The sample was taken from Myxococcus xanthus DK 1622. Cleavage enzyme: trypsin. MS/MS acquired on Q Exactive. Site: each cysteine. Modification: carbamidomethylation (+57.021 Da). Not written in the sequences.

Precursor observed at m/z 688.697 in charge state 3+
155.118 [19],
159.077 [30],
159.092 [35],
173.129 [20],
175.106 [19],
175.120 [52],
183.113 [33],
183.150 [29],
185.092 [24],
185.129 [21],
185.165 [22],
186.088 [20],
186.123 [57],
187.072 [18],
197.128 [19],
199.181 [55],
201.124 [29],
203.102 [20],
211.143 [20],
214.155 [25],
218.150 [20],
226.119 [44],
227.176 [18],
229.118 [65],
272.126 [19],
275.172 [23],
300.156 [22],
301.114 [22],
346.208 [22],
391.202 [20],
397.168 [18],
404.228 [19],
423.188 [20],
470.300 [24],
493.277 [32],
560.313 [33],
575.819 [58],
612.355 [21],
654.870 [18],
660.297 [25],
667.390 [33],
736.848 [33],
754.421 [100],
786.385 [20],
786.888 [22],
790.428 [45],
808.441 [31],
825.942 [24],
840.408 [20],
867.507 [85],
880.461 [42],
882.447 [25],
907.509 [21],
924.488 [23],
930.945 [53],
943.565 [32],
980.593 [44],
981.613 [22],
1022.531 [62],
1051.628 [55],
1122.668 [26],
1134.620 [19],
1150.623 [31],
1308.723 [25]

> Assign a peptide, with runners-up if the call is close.
LN(deam)ANAGDVDAAALLSHELIR [0.98]

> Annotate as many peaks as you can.
y1 at 175.120, a2 at 201.124, b2 at 229.118, internal GDV at 272.126, b3 at 300.156, internal N(deam)AN at 301.114, b4-NH3 at 397.168, internal HELI at 493.277, y12 2+ at 654.870, y5 at 667.390, y6 at 754.421, y15 2+ at 790.428, y16 2+ at 825.942, y7 at 867.507, y8 at 980.593, y9 at 1051.628, y10 at 1122.668, y12 at 1308.723